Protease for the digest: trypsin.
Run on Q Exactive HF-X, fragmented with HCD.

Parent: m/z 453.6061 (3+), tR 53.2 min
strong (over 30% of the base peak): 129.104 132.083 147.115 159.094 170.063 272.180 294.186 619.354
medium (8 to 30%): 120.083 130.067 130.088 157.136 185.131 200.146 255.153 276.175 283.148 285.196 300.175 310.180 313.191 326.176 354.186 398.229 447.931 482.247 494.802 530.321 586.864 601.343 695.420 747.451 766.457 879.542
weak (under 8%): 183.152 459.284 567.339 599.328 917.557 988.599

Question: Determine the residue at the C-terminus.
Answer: K, that is, lysine.

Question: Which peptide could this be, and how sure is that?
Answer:
1. WLAAGIKPLDFK (prob. 0.99)

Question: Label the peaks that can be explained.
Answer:
- y2, 294.186
- y1-H2O, 129.104
- immonium W, 159.094
- y5, 619.354
- a2, 272.180
- y1, 147.115
- y10(2+), 530.321
- int PLD, 326.176
- y11(2+), 586.864
- y6, 747.451
- int LAAG, 313.191
- y9(2+), 494.802
- immonium F, 120.083
- y1-NH3, 130.088
- b2, 300.175
- int LA, 185.131
- parent-NH3(3+), 447.931
- y5-H2O, 601.343
- y2-H2O, 276.175
- y5(2+), 310.180
- int LA-CO, 157.136
- y8, 917.557
- y8(2+), 459.284
- y9, 988.599

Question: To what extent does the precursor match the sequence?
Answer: From the calculated m/z, 453.5992, an error of +15.2 ppm follows.

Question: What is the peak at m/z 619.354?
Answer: The signal at m/z 619.354 corresponds to y5, namely the last 5 residues (PLDFK), charge 1+.

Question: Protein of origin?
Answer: phosphomevalonate kinase (PmvaK, A0A1D2KFS0, Brochothrix thermosphacta), residues 336 to 347.

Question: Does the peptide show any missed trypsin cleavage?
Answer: Zero.